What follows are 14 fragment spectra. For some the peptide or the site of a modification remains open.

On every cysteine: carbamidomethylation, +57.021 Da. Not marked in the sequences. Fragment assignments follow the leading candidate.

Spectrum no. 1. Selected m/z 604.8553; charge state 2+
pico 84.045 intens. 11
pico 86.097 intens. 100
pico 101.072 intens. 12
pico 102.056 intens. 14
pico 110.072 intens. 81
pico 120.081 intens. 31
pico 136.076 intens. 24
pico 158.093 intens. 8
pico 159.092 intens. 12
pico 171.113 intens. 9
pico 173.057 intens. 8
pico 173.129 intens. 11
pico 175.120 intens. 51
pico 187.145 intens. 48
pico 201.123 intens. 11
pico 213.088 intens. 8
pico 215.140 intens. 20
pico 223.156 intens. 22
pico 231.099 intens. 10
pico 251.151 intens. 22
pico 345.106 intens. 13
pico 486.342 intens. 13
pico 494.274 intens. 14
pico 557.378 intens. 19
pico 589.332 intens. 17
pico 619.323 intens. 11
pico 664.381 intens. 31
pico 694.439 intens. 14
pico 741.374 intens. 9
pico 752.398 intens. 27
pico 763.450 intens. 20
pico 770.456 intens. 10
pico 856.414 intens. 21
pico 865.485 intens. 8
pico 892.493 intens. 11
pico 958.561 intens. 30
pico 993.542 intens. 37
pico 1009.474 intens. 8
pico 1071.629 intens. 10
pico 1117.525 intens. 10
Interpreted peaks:
- y1+ +R, 175.120
- y8+, 958.561
- y9+ +L, 1071.629
- b2+ +HL, 251.151
- y1-NH3+, 158.093
- a2+, 223.156
- imm E-H2O, 84.045
- imm L/I, 86.097
- imm E, 102.056
- imm H, 110.072
Likeliest peptide: HLLLTDELVR [0.40]
Measured neutral mass: 1207.696 Da

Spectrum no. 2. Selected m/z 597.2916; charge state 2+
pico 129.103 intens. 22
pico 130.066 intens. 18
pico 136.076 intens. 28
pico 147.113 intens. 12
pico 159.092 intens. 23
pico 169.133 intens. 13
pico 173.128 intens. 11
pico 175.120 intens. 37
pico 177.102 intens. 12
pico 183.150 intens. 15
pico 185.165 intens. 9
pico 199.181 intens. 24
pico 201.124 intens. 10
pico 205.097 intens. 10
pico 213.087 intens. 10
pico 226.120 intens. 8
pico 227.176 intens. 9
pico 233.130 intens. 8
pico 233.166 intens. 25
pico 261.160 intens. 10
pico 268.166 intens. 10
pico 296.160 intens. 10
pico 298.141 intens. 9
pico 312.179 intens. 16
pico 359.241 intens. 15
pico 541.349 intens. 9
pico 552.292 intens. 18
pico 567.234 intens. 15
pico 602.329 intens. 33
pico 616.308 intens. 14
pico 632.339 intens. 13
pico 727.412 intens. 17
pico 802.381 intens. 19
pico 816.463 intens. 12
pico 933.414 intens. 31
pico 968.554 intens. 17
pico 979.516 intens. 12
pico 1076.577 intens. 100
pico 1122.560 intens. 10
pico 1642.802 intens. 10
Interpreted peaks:
- y1+ +K, 147.113
- y5+, 616.308
- y7+ +AD, 802.381
- y8+ +M, 933.414
- b2+ +FL, 261.160
- y1-H2O+, 129.103
- a2+, 233.166
- imm W, 159.092
Likeliest peptide: FLMADWGPEK [0.65]
Measured neutral mass: 1192.569 Da

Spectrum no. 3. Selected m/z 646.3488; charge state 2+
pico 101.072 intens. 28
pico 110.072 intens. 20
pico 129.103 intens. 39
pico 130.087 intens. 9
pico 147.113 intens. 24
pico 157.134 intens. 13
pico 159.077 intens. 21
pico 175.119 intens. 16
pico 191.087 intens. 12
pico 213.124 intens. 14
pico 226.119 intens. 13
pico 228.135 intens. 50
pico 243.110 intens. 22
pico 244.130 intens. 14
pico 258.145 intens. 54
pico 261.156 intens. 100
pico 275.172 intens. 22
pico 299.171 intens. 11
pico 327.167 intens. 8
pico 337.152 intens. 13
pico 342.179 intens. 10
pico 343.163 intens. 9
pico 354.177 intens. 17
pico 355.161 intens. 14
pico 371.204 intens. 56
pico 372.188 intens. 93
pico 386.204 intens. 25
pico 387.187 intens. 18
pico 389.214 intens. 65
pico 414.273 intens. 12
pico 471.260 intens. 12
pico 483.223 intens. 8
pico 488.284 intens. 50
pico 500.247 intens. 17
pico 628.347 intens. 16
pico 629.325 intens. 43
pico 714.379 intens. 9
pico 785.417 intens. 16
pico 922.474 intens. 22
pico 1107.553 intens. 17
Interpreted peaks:
- y1+ +K, 147.113
- y4+ +GPL, 414.273
- y7+ +GQD, 714.379
- y8+ +A, 785.417
- y9+ +H, 922.474
- y11+ +NA, 1107.553
- b3+ +AIN, 299.171
- y1-H2O+, 129.103
- y1-NH3+, 130.087
- a2+, 157.134
- imm Q, 101.072
- imm H, 110.072
Likeliest peptide: AINAHAGQDGPLK [0.90]
Chemical formula: C55H90N18O18
Mass error: +11.6 ppm
Measured neutral mass: 1290.683 Da
Order not shown by the fragments: A1-I2, G7-D9, G10-L12

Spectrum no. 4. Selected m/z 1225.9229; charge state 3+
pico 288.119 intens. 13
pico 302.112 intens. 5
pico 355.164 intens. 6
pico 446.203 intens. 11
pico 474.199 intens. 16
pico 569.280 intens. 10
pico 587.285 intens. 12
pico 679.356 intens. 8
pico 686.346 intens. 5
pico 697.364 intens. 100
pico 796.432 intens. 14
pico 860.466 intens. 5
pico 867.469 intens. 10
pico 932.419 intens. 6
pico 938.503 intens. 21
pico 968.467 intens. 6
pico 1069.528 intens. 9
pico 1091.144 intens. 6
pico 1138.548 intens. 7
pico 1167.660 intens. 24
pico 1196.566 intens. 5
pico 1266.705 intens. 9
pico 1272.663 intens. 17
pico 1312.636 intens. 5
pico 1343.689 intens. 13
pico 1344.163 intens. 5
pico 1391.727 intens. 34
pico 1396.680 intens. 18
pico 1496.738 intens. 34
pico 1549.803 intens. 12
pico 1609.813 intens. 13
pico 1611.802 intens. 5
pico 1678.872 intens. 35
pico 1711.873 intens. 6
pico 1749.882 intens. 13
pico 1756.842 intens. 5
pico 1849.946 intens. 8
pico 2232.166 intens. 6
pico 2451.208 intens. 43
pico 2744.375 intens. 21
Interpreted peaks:
- y7+, 697.364
- y8+ +V, 796.432
- y9+ +A, 867.469
- y10+ +A, 938.503
- y14+, 1391.727
- y16+ +GT, 1549.803
- y18+ +AE, 1749.882
- y24+, 2232.166
- y29++, 1344.163
- y30+ +G, 2744.375
- b3+ +TAD, 288.119
- b4+ +W, 474.199
- b5+ +I, 587.285
- b6+ +V, 686.346
- b8+ +DM, 932.419
- y7-H2O+, 679.356
- b5-H2O+, 569.280
- a4+, 446.203
- internal DW, 302.112
- internal PEQ, 355.164
Likeliest peptide: TADWIVDMGPEGGN(deam)GGGLVVAEGTPEQVAAVPASHTGK [0.75]
Measured neutral mass: 3674.747 Da

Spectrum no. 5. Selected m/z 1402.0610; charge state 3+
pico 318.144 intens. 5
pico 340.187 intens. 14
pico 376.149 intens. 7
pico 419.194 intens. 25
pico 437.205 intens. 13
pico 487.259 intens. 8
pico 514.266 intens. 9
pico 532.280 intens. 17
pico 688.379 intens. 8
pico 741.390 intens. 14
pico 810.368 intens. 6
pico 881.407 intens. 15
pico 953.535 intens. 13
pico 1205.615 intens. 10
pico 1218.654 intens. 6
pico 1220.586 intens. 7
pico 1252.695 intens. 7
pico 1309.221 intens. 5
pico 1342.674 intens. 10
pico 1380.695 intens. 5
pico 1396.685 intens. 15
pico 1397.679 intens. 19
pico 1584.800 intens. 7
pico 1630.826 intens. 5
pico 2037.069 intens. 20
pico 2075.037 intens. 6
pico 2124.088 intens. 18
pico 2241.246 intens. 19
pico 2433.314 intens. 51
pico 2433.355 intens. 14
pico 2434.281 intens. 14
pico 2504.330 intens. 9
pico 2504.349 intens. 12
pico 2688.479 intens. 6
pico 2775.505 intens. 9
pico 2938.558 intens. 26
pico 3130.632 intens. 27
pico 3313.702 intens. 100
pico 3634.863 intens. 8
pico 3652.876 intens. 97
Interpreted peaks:
- y6+, 688.379
- y8+ +KH, 953.535
- y10+ +HD, 1205.615
- y11+ +H, 1342.674
- y13+ +EL, 1584.800
- y17+, 2037.069
- y18+ +S, 2124.088
- y21+ +PVI, 2433.314
- y22+ +A, 2504.349
- y23++ +L, 1309.221
- y24+ +A, 2688.479
- y25+ +S, 2775.505
- y26+ +Y, 2938.558
- y29+ +PYD, 3313.702
- y32+ +PEL, 3652.876
- b4+, 437.205
- b3-H2O+, 318.144
- b4-H2O+, 419.194
- b5-H2O+, 532.280
- b32-NH3+, 3634.863
- internal LPE, 340.187
- internal PYD, 376.149
Likeliest peptide: ATYTLPELPYDYSALAPVISPEIIELHHDKHHAAYVK isolated at M+2 [0.90]
Chemical formula: C196H293N47O56
Measured neutral mass: 4203.161 Da (M+2 peak)
Order not shown by the fragments: A1-T4, P6-L8, P9-D11, P17-I19, P21-I24, E25-L26, H28-D29, K30-H31, H32-K37

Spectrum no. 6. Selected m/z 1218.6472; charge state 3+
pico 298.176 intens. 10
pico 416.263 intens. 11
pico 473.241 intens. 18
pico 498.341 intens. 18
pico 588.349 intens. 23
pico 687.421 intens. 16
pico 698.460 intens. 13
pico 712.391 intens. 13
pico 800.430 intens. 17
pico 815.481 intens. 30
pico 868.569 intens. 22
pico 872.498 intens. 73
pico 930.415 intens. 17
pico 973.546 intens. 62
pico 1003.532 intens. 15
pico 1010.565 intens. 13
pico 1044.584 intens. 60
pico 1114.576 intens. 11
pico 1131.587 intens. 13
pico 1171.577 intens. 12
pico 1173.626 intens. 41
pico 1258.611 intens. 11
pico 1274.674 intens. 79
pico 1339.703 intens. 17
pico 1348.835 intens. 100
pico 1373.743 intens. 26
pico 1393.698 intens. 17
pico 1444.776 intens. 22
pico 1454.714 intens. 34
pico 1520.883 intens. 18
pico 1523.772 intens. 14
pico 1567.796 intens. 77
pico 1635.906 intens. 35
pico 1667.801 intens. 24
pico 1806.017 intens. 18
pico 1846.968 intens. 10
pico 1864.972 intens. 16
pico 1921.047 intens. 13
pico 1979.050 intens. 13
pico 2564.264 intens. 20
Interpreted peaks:
- y4+, 416.263
- y6+ +TA, 588.349
- y7+ +V, 687.421
- y9+ +GA, 815.481
- y10+ +G, 872.498
- y11+ +T, 973.546
- y12+ +A, 1044.584
- y13+ +E, 1173.626
- y14+ +T, 1274.674
- y15+ +V, 1373.743
- y16+ +A, 1444.776
- b14+, 1454.714
- b15+ +L, 1567.796
- b18+ +PSL, 1864.972
- b18-H2O+, 1846.968
- b22-NH3++, 1131.587
- internal PTV, 298.176
Likeliest peptide: MDSPTVLAAGNHFILPSLLTEAVTEATGGAVTAGAIR isolated at M+2 [0.90]
Chemical formula: C160H263N43O52S
Measured neutral mass: 3652.920 Da (M+2 peak)
Order not shown by the fragments: M1-I14, P16-L18, L19-E21, G29-A30, T32-A33, G34-R37

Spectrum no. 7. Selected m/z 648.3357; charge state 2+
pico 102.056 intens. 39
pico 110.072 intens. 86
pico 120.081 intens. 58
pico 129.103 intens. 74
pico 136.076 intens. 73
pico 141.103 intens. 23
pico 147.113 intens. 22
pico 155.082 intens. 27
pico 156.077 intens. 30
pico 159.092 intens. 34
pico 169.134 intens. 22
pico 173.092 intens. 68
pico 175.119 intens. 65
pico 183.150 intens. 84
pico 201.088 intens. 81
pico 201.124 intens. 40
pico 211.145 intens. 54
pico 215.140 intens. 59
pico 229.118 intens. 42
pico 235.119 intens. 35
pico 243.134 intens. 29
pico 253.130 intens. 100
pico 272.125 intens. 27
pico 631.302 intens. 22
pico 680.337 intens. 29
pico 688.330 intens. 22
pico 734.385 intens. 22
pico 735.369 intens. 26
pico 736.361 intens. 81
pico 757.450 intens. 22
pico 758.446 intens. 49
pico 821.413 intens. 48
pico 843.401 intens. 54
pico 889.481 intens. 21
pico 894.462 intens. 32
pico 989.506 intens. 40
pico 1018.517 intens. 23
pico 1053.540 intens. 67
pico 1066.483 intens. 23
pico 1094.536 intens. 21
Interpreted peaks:
- y1+ +H, 156.077
- y2+ +P, 253.130
- y6+, 680.337
- y7+ +Y, 843.401
- y9+ +PL, 1053.540
- b2+ +LE, 243.134
- y2-H2O+, 235.119
- a2+, 215.140
- internal PLYGQE, 688.330
- imm E, 102.056
- imm H, 110.072
- imm Y, 136.076
Likeliest peptide: LEPLYGQELPH [0.99]
Chemical formula: C60H90N14O18
Mass error: +0.8 ppm
Measured neutral mass: 1294.657 Da
Peptide ends: one end was not made by the enzyme
Order not shown by the fragments: L1-E2, P3-L4, G6-L9

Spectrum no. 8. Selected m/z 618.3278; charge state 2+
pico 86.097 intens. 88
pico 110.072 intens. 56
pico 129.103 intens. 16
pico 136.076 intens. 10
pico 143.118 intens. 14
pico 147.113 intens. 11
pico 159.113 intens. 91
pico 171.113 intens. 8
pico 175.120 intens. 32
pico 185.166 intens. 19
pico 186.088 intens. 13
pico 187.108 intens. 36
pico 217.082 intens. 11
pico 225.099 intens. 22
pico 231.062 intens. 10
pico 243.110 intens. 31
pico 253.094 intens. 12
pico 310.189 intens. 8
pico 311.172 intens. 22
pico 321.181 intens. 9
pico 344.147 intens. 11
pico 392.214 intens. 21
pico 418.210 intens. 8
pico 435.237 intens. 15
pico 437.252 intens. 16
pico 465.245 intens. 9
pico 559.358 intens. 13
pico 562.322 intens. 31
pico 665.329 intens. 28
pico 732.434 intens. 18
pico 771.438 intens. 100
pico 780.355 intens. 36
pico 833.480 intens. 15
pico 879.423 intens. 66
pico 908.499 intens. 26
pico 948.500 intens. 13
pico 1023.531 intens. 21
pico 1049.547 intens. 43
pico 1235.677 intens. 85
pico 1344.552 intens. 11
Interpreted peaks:
- y1+ +K, 147.113
- y3+ +SS, 321.181
- y4+ +A, 392.214
- y6+ +GI, 562.322
- y8+ +GI, 732.434
- y9+ +T, 833.480
- y10+ +D, 948.500
- y11+ +T, 1049.547
- b2+ +SV, 187.108
- y1-H2O+, 129.103
- a2+, 159.113
- imm L/I, 86.097
Likeliest peptide: SVTDTGIGIASSK [0.99]
Chemical formula: C51H90N14O21
Mass error: +0.4 ppm
Measured neutral mass: 1234.641 Da
Peptide ends: one end was not made by the enzyme
Order not shown by the fragments: S1-V2, G6-I7, G8-I9

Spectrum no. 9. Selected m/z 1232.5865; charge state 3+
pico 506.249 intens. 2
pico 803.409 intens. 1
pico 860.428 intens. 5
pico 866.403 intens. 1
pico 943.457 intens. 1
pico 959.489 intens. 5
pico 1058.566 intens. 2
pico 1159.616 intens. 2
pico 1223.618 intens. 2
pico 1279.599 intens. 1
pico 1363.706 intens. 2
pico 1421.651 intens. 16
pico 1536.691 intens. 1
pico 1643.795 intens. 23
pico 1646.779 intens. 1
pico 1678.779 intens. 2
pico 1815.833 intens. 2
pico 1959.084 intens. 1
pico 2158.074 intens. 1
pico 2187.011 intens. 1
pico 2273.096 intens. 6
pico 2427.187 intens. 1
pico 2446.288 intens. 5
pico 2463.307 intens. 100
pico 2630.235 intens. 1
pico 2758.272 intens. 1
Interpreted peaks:
- y8+, 866.403
- y13+, 1421.651
- y14+ +D, 1536.691
- y16+ +AA, 1678.779
- y17+ +H, 1815.833
- y20+ +KQD, 2187.011
- y25+, 2630.235
- b20+, 2158.074
- b21+ +D, 2273.096
Likeliest peptide: DKGFFLQVEGASIDKQDHAADPCGQIGETAAFDR isolated at M+2 [0.60]
Measured neutral mass: 3694.738 Da (M+2 peak)

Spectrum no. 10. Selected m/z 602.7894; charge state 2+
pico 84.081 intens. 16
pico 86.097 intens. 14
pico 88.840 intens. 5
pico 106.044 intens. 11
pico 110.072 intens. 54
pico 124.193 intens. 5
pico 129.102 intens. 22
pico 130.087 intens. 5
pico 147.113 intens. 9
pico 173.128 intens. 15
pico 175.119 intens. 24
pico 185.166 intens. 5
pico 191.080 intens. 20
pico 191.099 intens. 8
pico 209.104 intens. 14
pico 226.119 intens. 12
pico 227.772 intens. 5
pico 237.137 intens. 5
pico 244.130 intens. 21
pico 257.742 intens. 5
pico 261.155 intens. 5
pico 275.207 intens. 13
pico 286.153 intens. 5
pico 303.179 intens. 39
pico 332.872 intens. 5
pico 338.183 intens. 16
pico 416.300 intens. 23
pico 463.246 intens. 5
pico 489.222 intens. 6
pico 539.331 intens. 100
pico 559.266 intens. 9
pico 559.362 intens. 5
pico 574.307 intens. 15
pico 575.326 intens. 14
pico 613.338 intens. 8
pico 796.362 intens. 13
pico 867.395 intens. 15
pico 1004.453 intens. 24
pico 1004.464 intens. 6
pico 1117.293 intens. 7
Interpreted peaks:
- y1+ +R, 175.119
- y2+ +Q, 303.179
- y6+, 796.362
- y7+ +A, 867.395
- y8+ +H, 1004.453
- b3+ +TVH, 338.183
- y2-NH3+, 286.153
- a2+, 173.128
- imm H, 110.072
Likeliest peptide: TVHAYTNDQR [0.99]
Chemical formula: C50H77N17O18
Mass error: +0.8 ppm
Measured neutral mass: 1203.564 Da
Peptide ends: one end was not made by the enzyme
Order not shown by the fragments: T1-V2, Y5-D8

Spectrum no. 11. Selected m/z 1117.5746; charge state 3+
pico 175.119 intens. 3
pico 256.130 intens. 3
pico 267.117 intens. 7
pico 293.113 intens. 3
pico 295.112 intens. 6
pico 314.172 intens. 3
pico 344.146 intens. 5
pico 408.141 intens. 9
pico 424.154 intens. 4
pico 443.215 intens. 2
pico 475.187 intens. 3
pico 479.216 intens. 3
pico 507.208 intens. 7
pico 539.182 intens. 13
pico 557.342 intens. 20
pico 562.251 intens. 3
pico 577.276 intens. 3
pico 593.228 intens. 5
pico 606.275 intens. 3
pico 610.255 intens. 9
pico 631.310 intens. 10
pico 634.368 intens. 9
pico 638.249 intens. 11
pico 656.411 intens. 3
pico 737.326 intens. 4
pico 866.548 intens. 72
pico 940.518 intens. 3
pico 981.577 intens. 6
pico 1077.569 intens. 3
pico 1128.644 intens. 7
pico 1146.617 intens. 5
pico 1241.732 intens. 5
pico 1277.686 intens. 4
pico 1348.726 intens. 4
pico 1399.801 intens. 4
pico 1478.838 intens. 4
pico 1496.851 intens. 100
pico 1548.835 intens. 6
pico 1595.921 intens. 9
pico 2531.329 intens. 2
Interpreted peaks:
- y6+, 634.368
- y11+, 1077.569
- y13+ +SL, 1277.686
- y14+ +A, 1348.726
- y16+ +SL, 1548.835
- y26+, 2531.329
Likeliest peptide: TACLDGTVPDAPDGALFVSLASLTAEAAPGPVHK isolated at M+2 [0.60]
Measured neutral mass: 3349.702 Da (M+2 peak)

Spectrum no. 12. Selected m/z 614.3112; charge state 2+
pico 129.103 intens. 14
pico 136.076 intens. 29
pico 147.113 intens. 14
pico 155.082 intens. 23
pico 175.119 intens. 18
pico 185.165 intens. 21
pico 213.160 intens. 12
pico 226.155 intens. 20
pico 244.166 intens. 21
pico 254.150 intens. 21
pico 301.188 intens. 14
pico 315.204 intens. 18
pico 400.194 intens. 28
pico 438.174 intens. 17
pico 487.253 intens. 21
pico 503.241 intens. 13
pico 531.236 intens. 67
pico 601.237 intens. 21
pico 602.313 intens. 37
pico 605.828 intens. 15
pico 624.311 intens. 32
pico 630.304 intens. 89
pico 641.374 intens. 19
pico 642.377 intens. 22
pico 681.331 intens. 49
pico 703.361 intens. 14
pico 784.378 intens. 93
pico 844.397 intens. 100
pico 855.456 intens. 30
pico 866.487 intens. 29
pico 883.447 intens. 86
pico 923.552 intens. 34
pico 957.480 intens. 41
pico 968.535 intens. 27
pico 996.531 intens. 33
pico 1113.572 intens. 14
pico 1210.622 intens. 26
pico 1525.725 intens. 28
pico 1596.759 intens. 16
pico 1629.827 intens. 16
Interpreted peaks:
- y1+ +R, 175.119
- y5+, 703.361
- y7-H2O+, 855.456
- imm Y, 136.076
Likeliest peptide: PEQAVHDYLR [0.25]
Measured neutral mass: 1226.608 Da

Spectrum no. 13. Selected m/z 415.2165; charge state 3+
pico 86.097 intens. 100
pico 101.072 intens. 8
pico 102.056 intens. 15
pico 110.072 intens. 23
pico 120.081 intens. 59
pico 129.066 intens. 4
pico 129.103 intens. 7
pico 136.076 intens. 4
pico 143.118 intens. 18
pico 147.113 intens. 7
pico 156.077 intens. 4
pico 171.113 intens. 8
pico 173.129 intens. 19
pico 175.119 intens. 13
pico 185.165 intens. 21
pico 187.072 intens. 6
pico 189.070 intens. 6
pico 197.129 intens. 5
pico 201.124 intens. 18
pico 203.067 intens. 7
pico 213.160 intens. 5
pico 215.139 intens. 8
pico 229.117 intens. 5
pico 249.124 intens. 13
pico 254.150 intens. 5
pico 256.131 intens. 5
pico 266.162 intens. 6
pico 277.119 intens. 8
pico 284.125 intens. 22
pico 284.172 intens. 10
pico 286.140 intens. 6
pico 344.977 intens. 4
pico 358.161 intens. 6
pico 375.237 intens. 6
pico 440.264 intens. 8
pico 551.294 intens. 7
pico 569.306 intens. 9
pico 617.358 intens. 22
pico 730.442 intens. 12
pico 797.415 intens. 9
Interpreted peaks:
- y1+ +K, 147.113
- y2+ +H, 284.172
- y4+ +GV, 440.264
- y5+ +E, 569.306
- y7+ +DI, 797.415
- b2+ +FE, 277.119
- y1-H2O+, 129.103
- y2-H2O+, 266.162
- y5-H2O+, 551.294
- a2+, 249.124
- internal GI-CO, 143.118
- internal GI, 171.113
- internal EG, 187.072
- internal ID-CO, 201.124
- internal ID, 229.117
- internal GID, 286.140
- internal DIE, 358.161
- imm L/I, 86.097
- imm E, 102.056
- imm H, 110.072
- imm F, 120.081
Likeliest peptide: FEGIDIEGVHK [0.90]
Chemical formula: C56H86N14O18
Mass error: +2.6 ppm
Measured neutral mass: 1242.628 Da
Peptide ends: one end was not made by the enzyme
Order not shown by the fragments: F1-E2, G3-I4, D5-I6, G8-V9

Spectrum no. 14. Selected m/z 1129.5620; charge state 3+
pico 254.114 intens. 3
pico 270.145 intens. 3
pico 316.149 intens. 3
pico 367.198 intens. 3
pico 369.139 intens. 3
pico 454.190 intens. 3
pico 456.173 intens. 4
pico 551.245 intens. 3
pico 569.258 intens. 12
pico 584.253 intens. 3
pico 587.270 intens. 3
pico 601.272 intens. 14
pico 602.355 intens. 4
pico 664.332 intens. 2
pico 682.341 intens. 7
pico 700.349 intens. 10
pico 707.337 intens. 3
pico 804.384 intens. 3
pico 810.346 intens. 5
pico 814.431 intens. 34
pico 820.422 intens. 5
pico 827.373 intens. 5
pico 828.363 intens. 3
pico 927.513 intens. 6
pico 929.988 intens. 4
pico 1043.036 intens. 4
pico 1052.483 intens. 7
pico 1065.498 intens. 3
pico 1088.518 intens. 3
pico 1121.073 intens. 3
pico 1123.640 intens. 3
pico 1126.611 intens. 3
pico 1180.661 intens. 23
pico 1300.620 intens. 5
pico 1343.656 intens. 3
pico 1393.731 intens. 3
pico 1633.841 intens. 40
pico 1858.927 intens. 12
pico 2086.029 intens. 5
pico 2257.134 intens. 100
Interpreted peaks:
- y5+, 602.355
- y7+ +PD, 814.431
- y8+ +L, 927.513
- y10+ +PV, 1123.640
- y11+ +G, 1180.661
- y16+, 1633.841
- y18+ +PQ, 1858.927
- y18++, 929.988
- y20++ +PE, 1043.036
- b3+ +SID, 316.149
- b6+ +PSS, 587.270
- b7+ +I, 700.349
- b13+, 1300.620
- b6-H2O+, 569.258
- b7-H2O+, 682.341
- internal PDQD, 456.173
- internal PNFGGQ, 601.272
Likeliest peptide: SIDPSSIPNFGGQPEPQPSGPDGPVLPDQDLVK isolated at M+2 [0.85]
Chemical formula: C149H230N38O52
Measured neutral mass: 3385.664 Da (M+2 peak)
Order not shown by the fragments: S1-D3, P4-S6, P8-Q13, P14-E15, P16-Q17, P18-D22, P24-V25, P27-D28, Q29-K33

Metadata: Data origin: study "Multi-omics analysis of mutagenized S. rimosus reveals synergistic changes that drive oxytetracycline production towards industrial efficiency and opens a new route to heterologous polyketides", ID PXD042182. This one is from Streptomyces rimosus subsp. rimosus. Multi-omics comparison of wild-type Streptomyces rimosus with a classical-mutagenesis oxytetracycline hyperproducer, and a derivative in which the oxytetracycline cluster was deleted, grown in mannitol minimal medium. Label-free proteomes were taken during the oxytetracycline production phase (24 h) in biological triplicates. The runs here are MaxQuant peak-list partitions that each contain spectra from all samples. Proteolytic enzyme: trypsin. Tandem mass spectra were obtained on Q Exactive HF. Charge deconvolution was applied to those fragments whose charge was readable.